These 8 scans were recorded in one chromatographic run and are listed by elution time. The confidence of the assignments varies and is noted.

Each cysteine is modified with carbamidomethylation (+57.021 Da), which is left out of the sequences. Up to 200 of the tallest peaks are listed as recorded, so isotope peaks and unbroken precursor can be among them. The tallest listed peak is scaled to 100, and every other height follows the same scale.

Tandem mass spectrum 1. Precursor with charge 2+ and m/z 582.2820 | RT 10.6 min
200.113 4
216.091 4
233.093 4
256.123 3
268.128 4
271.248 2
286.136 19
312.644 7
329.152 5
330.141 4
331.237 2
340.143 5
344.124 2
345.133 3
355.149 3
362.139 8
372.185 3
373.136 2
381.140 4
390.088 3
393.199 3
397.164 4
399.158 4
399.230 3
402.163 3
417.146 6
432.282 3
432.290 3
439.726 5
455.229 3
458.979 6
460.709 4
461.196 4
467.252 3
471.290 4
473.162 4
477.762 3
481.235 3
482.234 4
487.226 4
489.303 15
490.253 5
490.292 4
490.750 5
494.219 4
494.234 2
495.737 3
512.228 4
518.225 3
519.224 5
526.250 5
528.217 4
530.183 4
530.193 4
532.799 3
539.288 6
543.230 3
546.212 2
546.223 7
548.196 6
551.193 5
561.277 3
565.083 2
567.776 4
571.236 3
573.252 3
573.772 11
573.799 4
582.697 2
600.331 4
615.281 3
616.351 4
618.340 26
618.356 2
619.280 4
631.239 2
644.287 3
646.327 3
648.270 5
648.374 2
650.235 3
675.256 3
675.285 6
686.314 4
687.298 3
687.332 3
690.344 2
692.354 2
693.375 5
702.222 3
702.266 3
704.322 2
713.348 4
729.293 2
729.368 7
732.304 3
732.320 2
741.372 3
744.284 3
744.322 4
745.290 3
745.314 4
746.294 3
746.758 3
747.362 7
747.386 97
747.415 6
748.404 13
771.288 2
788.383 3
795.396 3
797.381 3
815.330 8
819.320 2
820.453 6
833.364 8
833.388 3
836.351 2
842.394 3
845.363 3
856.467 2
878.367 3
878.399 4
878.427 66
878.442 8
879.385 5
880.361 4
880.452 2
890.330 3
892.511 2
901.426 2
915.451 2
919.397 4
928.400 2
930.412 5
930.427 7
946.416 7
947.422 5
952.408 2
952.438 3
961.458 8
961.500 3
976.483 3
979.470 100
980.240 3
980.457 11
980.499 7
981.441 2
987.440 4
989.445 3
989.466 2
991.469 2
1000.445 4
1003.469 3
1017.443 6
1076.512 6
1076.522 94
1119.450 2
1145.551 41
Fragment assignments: 331.237 = y3 +LAK, 432.290 = y4 +T, 489.303 = y5 +G, 618.340 = y6 +E, 747.386 = y7 +E, 878.427 = y8 +M, 439.726 = y8 2+, 979.470 = y9 +T, 1076.522 = y10 +P, 286.136 = b3 +SPT, 546.223 = b5 +ME, 675.256 = b6 +E, 946.416 = b9 +GTL, 1017.443 = b10 +A, 471.290 = y5-H2O, 600.331 = y6-H2O, 729.368 = y7-H2O, 961.458 = y9-H2O, 481.235 = y9-H2O 2+, 268.128 = b3-H2O, 528.217 = b5-H2O, 815.330 = b8-H2O, 928.400 = b9-H2O, 518.225 = a5, 573.772 = p-NH3 2+, 233.093 = int(TM), 344.124 = int(TME-H2O), 362.139 = int(TME), 947.422 = b9 M+1
Assignment: SPTMEEGTLAK
P(correct): 0.99

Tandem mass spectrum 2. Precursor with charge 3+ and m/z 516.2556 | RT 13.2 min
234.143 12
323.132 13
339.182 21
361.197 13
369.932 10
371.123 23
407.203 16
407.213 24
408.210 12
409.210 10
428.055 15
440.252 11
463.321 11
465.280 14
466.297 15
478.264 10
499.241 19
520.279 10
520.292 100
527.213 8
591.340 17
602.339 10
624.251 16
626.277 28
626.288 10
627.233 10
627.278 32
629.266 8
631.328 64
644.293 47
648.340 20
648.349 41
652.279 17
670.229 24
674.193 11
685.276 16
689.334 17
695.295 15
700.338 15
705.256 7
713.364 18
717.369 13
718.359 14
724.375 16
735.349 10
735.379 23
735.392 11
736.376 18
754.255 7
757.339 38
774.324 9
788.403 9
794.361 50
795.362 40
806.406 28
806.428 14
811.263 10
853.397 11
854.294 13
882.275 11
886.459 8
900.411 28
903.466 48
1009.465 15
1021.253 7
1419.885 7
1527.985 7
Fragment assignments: 407.203 = y3 +MTR, 520.292 = y4 +L, 648.349 = y5 +Q, 735.379 = y6 +S, 806.428 = y7 +A, 903.466 = y8 +P, 644.293 = b6, 631.328 = y5-NH3, 717.369 = y6-H2O, 718.359 = y6-NH3, 788.403 = y7-H2O, 886.459 = y8-NH3, 527.213 = b5-H2O, 626.277 = b6-H2O, 794.361 = b8-H2O, 1009.465 = b10-H2O, 440.252 = int(DKVP), 736.376 = y6 M+1, 795.362 = b8-H2O M+1
Assignment: EGDDKVPASQLMTR
P(correct): 0.90

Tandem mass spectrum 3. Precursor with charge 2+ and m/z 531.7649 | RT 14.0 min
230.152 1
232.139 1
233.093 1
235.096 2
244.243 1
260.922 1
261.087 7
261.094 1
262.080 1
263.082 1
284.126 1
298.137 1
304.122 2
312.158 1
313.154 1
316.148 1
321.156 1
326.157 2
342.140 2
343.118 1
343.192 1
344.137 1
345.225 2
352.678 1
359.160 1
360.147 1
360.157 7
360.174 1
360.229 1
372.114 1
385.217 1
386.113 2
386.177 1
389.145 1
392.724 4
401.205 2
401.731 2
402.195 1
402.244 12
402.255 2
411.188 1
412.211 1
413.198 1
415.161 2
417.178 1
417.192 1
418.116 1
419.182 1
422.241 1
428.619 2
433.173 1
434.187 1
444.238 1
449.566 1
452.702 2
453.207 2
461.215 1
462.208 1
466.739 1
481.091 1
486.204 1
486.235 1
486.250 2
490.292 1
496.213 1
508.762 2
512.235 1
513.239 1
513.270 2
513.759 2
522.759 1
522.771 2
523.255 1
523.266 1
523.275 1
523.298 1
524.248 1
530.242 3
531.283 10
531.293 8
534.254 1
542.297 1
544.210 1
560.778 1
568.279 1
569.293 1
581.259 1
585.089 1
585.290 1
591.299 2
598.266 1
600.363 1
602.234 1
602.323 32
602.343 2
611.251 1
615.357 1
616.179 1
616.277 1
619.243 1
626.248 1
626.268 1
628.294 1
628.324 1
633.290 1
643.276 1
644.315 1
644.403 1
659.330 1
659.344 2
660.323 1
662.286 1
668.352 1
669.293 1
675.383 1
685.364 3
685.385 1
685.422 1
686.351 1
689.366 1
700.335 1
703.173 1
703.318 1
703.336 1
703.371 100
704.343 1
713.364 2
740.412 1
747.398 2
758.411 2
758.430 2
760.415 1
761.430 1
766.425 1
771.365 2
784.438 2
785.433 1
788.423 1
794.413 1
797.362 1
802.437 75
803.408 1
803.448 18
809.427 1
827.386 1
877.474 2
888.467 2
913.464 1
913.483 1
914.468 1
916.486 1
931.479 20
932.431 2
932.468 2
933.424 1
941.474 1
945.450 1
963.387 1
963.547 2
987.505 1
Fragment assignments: 232.139 = y2 +GR, 345.225 = y3 +I, 402.244 = y4 +G, 602.323 = y6 +AE, 703.371 = y7 +T, 802.437 = y8 +V, 931.479 = y9 +E, 261.087 = b2 +ME, 360.157 = b3 +V, 385.217 = y4-NH3, 513.270 = y5-H2O, 585.290 = y6-NH3, 685.364 = y7-H2O, 686.351 = y7-NH3, 913.464 = y9-H2O, 643.276 = b6-H2O, 233.093 = a2, 522.759 = p-H2O 2+, 523.255 = p-NH3 2+, 523.266 = p-H2O 2+ M+1, 914.468 = y9-H2O M+1
Assignment: MEVTAEGIGR
P(correct): 0.99

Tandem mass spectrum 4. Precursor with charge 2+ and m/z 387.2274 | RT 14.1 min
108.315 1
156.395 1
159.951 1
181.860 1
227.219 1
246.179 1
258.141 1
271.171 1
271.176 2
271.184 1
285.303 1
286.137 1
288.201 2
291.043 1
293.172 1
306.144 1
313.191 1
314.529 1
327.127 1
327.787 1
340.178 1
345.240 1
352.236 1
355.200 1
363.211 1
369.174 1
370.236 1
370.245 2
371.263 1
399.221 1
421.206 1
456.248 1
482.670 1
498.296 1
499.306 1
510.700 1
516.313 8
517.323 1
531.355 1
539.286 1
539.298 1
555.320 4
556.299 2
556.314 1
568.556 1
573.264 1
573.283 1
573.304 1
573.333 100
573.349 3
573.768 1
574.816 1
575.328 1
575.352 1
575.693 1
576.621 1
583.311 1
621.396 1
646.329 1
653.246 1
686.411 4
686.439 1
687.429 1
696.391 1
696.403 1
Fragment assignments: 288.201 = y2 +LR, 516.313 = y4 +EV, 573.333 = y5 +G, 686.411 = y6 +L, 258.141 = b3 +SLG, 271.176 = y2-NH3, 370.245 = y3-NH3, 498.296 = y4-H2O, 555.320 = y5-H2O, 556.314 = y5-NH3, 369.174 = b4-H2O, 286.137 = int(GEV), 399.221 = int(LGEV)
Assignment: SLGEVLR
P(correct): 0.65
Also possible: SLGDLLR (prob. 0.35)
More than one peptide fits the precursor and some of the fragments.

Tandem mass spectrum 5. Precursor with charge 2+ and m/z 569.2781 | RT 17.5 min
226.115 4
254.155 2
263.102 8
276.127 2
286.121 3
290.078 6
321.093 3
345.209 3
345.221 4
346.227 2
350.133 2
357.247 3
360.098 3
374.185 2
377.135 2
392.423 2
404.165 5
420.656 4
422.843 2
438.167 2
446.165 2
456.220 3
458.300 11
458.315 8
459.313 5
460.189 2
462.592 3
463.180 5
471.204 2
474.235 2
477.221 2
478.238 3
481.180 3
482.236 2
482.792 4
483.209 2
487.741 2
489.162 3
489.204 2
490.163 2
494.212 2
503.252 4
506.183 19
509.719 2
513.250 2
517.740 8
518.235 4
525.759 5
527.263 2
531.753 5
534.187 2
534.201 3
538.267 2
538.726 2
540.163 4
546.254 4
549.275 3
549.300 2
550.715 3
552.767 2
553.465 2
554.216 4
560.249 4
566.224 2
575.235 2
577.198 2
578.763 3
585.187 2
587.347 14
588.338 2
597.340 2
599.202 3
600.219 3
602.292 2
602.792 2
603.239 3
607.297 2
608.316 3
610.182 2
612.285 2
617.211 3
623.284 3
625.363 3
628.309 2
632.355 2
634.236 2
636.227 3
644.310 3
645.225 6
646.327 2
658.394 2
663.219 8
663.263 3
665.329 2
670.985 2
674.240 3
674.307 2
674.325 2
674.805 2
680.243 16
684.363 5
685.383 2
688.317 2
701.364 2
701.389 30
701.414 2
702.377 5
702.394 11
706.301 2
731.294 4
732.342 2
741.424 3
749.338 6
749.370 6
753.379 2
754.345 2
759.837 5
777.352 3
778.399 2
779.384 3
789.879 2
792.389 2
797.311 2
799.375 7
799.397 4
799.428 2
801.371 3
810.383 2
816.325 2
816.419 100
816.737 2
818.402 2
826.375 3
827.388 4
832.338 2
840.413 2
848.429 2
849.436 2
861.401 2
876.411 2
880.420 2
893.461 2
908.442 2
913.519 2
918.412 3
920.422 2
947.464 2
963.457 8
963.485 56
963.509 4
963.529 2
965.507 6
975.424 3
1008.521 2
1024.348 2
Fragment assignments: 345.221 = y3 +GLR, 458.315 = y4 +I, 587.347 = y5 +E, 701.389 = y6 +N, 816.419 = y7 +D, 963.485 = y8 +F, 482.236 = y8 2+, 525.759 = y9 2+ +S, 680.243 = b6, 963.457 = b9 +IGL, 684.363 = y6-NH3, 799.397 = y7-NH3, 534.187 = b5-NH3, 663.219 = b6-NH3, 832.338 = b8-H2O, 263.102 = int(FD), 350.133 = int(SFD), 506.183 = int(FDNE), 459.313 = y4 M+1, 702.394 = y6 M+1
Assignment: SSFDNEIGLR
P(correct): 0.99

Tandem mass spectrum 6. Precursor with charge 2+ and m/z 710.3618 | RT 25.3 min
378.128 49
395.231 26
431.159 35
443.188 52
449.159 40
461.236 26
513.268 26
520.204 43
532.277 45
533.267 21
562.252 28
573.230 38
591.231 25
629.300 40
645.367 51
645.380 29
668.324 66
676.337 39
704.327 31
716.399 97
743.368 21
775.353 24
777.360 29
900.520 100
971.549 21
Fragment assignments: 461.236 = y4, 532.277 = y5 +A, 645.367 = y6 +L, 716.399 = y7 +A, 900.520 = y9 +AL, 971.549 = y10 +A, 449.159 = b4, 520.204 = b5 +A, 591.231 = b6 +A, 704.327 = b7 +L, 775.353 = b8 +A, 431.159 = b4-H2O, 573.230 = b6-H2O, 378.128 = int(DFD)
Assignment: ADFDAALALANATR
P(correct): 0.90

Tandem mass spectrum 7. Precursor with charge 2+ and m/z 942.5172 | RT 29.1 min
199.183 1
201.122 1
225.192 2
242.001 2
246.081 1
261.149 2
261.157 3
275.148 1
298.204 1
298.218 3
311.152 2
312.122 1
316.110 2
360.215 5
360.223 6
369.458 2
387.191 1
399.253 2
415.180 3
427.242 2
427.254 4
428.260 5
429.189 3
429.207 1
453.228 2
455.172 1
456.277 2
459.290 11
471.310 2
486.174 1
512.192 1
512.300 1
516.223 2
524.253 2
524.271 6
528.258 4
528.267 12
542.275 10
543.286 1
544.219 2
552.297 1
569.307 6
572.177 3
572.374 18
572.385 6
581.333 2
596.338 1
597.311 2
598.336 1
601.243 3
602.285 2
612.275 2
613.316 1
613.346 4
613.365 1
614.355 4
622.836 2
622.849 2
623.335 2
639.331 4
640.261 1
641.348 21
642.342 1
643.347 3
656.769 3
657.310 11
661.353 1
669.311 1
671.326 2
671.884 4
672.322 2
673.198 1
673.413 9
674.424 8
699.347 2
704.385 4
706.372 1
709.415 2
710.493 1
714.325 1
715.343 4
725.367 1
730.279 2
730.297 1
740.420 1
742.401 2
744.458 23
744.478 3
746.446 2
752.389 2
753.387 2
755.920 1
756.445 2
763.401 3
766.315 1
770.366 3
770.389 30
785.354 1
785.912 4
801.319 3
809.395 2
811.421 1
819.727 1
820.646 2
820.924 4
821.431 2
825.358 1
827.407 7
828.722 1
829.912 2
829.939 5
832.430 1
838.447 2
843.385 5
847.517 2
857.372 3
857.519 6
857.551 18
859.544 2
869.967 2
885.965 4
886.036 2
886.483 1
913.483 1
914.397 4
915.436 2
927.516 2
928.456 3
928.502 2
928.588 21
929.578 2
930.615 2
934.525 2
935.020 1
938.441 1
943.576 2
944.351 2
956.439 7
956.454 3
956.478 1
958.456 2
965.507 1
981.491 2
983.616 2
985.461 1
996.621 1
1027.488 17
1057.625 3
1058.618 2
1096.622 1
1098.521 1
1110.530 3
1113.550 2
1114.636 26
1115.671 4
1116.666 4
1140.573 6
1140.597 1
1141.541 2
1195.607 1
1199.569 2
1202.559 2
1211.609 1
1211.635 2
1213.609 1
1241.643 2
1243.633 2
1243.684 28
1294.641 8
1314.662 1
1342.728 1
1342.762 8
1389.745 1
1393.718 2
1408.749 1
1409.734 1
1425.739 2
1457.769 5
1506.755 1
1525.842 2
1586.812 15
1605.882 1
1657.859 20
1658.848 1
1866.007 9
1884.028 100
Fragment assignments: 261.157 = y2 +NK, 360.223 = y3 +V, 459.290 = y4 +V, 572.374 = y5 +L, 673.413 = y6 +T, 744.458 = y7 +A, 857.551 = y8 +L, 928.588 = y9 +A, 1057.625 = y10 +E, 1114.636 = y11 +G, 1243.684 = y12 +E, 1342.762 = y13 +V, 671.884 = y13 2+, 1457.769 = y14 +D, 1586.812 = y15 +E, 1657.859 = y16 +A, 885.965 = y17 2+ +I, 298.218 = b3 +IIA, 427.254 = b4 +E, 542.275 = b5 +D, 641.348 = b6 +V, 770.389 = b7 +E, 827.407 = b8 +G, 956.454 = b9 +E, 1027.488 = b10 +A, 1140.573 = b11 +L, 1211.609 = b12 +A, 1425.739 = b14 +TL, 456.277 = y9-NH3 2+, 1096.622 = y11-H2O, 613.346 = y12-H2O 2+, 820.924 = y16-NH3 2+, 524.271 = b5-H2O, 623.335 = b6-H2O, 752.389 = b7-H2O, 809.395 = b8-H2O, 938.441 = b9-H2O, 1294.641 = b13-H2O, 1605.882 = b16-H2O, 199.183 = a2, 928.456 = a9, 1884.028 = p, 316.110 = int(AED), 415.180 = int(AEDV), 821.431 = y16-NH3 2+ M+1
Assignment: IIAEDVEGEALATLVVNK
P(correct): 0.99

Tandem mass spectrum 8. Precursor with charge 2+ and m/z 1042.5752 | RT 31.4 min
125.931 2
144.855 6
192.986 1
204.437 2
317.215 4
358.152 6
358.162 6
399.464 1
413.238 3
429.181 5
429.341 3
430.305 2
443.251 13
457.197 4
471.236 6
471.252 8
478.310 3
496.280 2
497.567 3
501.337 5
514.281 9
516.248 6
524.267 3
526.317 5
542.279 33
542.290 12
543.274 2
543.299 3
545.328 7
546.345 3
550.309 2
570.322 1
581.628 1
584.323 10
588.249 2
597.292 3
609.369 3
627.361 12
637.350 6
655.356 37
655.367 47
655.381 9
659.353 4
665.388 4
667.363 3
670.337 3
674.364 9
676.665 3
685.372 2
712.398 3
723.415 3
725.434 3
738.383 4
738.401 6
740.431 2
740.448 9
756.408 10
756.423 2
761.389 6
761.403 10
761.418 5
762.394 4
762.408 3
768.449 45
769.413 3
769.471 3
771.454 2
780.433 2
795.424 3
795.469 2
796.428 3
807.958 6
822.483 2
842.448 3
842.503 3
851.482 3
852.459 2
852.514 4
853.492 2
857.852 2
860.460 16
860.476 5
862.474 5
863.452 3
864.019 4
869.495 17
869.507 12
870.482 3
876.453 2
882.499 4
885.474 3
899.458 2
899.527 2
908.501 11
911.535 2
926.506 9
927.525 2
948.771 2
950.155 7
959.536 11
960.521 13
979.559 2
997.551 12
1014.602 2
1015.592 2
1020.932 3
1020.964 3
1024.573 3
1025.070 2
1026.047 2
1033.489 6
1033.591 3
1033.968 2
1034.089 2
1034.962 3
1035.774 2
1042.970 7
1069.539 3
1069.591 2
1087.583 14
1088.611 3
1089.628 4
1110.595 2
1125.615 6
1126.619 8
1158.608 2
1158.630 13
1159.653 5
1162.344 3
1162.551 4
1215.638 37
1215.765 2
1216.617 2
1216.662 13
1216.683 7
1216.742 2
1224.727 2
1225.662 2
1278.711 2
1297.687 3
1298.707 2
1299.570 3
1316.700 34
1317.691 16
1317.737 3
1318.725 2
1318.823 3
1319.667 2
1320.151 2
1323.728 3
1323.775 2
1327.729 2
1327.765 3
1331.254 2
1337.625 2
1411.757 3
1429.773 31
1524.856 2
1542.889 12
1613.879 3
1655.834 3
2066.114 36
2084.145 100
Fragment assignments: 317.215 = y3 +GIK, 430.305 = y4 +I, 545.328 = y5 +D, 674.364 = y6 +E, 761.403 = y7 +S, 860.476 = y8 +V, 959.536 = y9 +V, 1087.583 = y10 +Q, 1158.630 = y11 +A, 1215.638 = y12 +G, 1316.700 = y13 +T, 1429.773 = y14 +L, 1542.889 = y15 +I, 1613.879 = y16 +A, 358.162 = b3 +LED, 471.252 = b4 +I, 542.279 = b5 +A, 655.367 = b6 +I, 768.449 = b7 +L, 869.495 = b8 +T, 926.506 = b9 +G, 997.551 = b10 +A, 1125.615 = b11 +Q, 1323.728 = b13 +VV, 842.448 = y8-H2O, 1069.591 = y10-H2O, 1298.707 = y13-H2O, 1411.757 = y14-H2O, 1524.856 = y15-H2O, 524.267 = b5-H2O, 637.350 = b6-H2O, 851.482 = b8-H2O, 908.501 = b9-H2O, 979.559 = b10-H2O, 443.251 = a4, 514.281 = a5, 740.448 = a7, 1033.591 = p-H2O 2+, 2084.145 = p, 413.238 = int(DIAI), 762.408 = y7 M+1, 1034.089 = p-H2O 2+ M+1, 1126.619 = b11 M+1
Assignment: LEDIAILTGAQVVSEDIGIK
P(correct): 0.50
Also possible: LEDIAILTGAQVVSEDLGIK (prob. 0.50)
Leucine and isoleucine cannot be told apart here.

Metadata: This sample is of Caulobacter vibrioides origin. The study asks what physiological cost comes from constitutive upregulation of the AcrAB2NodT efflux pump in a Caulobacter vibrioides tipR deletion mutant, which is sensitive to copper and other transition metals. Whole-cell proteomes of exponential-phase cultures, treated with copper for one hour, were analysed by LC-MS/MS. Sample conditions: material: whole cells (total protein fraction). Enzyme used for proteolysis: trypsin. Data were collected on timsTOF Pro.